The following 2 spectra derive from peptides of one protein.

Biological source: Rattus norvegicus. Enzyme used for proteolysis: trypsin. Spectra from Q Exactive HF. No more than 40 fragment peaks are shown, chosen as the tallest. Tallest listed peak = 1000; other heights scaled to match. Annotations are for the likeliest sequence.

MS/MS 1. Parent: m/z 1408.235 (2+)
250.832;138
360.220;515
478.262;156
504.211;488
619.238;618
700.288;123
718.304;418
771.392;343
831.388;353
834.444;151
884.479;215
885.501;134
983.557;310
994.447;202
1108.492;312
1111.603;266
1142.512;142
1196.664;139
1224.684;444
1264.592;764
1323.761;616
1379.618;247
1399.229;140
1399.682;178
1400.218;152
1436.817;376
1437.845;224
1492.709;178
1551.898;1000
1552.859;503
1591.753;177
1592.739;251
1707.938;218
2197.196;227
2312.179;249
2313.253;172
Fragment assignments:
ion	m/z
y3	504.211
y4	619.238
y5-H2O	700.288
y5	718.304
b7	771.392
y6	831.388
b8	884.479
b9	983.557
y7	994.447
y8	1108.492
b10	1111.603
b11	1224.684
y10	1264.592
b12	1323.761
y11	1379.618
precursor-H2O²⁺	1399.229
y12	1492.709
b14	1551.898
y13	1591.753
b16	1707.938
b20	2197.196
First choice: IGRSEVELVQIVIDGVNYLVDC[Nethylmaleimide]EK (very high)

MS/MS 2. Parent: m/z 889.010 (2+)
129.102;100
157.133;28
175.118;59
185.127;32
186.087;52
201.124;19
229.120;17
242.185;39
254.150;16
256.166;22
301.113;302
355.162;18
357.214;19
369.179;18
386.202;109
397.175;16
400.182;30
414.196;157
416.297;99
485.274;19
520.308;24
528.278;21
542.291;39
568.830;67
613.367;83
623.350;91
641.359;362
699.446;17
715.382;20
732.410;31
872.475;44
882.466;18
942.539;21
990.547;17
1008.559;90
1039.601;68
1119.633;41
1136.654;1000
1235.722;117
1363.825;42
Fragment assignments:
ion	m/z
y1-H2O	129.102
b2	186.087
int IK	242.185
b3	301.113
int DIK	357.214
a4	386.202
b4-NH3	397.175
b4	414.196
int QDIK	485.274
y9²⁺	520.308
b5	542.291
y10²⁺	568.830
a6	613.367
b6-H2O	623.350
b6	641.359
y6-NH3	715.382
y6	732.410
y9	1039.601
y10-NH3	1119.633
y10	1136.654
y11	1235.722
y12	1363.825
First choice: GQDIKVPPPLPQFGRK (very high)

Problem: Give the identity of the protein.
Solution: Creatine kinase S-type, mitochondrial (Ckmt2, P09605).

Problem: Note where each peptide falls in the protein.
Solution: IGRSEVELVQIVIDGVNYLVDCEK (376-399), GQDIKVPPPLPQFGRK (404-419).

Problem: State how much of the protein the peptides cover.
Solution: 40 of 419 residues, which is 10%.